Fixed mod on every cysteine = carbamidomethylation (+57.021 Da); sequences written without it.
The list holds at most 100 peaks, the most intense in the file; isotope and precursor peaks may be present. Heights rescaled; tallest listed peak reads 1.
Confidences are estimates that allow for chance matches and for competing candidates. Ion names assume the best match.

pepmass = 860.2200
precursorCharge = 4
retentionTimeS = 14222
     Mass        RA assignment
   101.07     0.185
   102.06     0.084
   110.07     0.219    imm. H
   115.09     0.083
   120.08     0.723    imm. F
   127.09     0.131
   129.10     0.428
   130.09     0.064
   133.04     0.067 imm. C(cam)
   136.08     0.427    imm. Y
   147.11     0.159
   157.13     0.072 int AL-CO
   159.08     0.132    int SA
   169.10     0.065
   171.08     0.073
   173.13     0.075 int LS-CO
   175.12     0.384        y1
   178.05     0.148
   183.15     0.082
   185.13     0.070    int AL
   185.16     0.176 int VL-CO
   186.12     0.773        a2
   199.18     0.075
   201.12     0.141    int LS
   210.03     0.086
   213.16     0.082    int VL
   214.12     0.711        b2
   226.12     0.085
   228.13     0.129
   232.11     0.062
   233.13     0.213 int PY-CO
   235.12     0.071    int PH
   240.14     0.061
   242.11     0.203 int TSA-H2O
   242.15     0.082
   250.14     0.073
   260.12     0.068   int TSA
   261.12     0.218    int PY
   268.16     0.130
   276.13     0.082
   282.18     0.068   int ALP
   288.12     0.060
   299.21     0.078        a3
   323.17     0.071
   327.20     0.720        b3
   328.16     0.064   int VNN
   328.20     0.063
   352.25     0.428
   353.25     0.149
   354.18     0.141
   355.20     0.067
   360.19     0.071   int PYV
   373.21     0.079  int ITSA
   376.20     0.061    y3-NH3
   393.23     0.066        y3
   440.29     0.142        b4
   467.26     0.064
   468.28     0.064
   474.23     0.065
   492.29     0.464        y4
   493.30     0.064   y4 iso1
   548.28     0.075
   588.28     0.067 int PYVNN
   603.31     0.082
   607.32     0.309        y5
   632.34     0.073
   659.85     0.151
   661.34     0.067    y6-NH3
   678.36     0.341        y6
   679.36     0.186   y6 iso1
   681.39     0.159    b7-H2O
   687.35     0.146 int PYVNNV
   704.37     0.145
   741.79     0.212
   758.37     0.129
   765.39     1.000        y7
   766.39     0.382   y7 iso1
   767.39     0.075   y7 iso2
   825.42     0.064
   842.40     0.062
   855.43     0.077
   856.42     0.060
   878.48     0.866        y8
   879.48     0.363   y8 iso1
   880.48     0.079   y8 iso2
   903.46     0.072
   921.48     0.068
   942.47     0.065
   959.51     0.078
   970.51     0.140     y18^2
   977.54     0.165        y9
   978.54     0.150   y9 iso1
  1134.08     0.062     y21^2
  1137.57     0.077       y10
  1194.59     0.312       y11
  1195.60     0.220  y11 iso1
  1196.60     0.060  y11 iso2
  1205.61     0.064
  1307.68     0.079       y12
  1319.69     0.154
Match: NVLITSALPYVNNVPHLGN(deam)IIGCVLSADVFAR - uncertain, 40%; alternatively NVLITSALPYVNNVPHLGNIIGCVLSADVFAR via the M+1 peak - uncertain, 40%

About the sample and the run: Sampled organism(s): Homo sapiens. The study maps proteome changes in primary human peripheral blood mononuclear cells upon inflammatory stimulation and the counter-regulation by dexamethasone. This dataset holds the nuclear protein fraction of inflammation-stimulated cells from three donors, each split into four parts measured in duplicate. Sample details: material: peripheral blood mononuclear cells; treatment: inflammatory stimulation; extract: nuclear proteins; method: Q Exactive LC-MS/MS. Protease: trypsin. Fragmentation method: HCD.